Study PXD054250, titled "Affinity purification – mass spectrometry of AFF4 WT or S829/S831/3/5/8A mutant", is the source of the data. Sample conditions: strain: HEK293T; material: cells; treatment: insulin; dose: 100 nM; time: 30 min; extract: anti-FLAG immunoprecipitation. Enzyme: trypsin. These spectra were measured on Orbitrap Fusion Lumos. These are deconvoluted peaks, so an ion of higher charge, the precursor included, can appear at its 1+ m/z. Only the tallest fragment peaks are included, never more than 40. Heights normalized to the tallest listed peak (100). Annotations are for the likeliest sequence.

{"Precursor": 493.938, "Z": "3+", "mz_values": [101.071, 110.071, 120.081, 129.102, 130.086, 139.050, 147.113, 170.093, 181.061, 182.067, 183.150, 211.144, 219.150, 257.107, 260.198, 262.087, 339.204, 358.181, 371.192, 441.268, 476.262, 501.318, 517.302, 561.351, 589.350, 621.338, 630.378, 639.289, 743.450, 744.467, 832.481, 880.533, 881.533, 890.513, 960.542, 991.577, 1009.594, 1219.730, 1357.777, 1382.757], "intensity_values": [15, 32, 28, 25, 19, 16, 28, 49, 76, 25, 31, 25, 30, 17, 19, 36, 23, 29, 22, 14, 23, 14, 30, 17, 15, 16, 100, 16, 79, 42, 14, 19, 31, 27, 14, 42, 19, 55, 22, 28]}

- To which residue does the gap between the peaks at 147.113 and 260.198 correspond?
  The residue mass of leucine or isoleucine (L/I) is 113.084, which matches the gap of 113.085.

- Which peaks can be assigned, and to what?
  y1 +K	147.113
y2 +I	260.198
y4 +EQ	517.302
y5 +L	630.378
y7 +HL	880.533
b2 +NM[+15.9949]	262.087
y1-H2O	129.102
y1-NH3	130.086
y8-NH3	991.577
int(PLQ)	339.204
int(M[+15.9949]PL)	358.181
int(LEQ)	371.192
int(PLQH)	476.262
int(PLQHL)	589.350
imm(Q)	101.071
imm(H)	110.071

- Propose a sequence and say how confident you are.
  1. NM[+15.9949]PLQHLLEQIK [99%]

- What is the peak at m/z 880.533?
  The ion observed at m/z 880.533 is y7. It represents the last 7 residues (HLLEQIK), charge 1+.

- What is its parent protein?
  Desmoplakin (DSP, P15924), residues 408 to 419.